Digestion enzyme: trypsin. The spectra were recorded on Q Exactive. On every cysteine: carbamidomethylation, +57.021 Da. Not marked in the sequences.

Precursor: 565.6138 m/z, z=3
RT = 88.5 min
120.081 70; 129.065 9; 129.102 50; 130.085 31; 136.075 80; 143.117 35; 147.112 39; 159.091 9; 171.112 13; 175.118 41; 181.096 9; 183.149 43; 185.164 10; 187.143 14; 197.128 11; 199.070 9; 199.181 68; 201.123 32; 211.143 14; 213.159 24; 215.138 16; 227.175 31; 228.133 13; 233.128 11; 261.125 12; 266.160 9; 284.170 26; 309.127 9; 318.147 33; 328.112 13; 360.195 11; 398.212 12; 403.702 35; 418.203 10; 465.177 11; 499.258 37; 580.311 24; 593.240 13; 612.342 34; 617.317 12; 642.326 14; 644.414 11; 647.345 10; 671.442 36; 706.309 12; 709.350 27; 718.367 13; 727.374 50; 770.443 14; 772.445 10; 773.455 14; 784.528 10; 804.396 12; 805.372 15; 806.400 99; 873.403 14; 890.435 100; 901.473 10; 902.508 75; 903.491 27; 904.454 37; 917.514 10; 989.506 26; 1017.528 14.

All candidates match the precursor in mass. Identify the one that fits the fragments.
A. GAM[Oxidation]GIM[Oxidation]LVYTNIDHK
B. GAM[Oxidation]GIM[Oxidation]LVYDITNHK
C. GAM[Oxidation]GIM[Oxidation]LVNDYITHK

B. Tally of matched b and y ions: 7 for A, 10 for B and 6 for C.

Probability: 99%
Labelled peaks: {"y1": 147.11, "y2": 284.17, "y3": 398.21, "y4": 499.26, "y5": 612.34, "y6": 727.37, "y7": 890.44, "y8": 989.51, "b2": 129.07, "b6": 593.24, "y1-18": 129.10, "y1-17": 130.09, "y2-18": 266.16, "y6-18": 709.35, "y7-17": 873.40, "b7-64": 642.33, "b9-64": 904.45, "int M[Oxidation]GI": 318.15, "int M[Oxidation]LV": 360.20, "Y immonium": 136.08}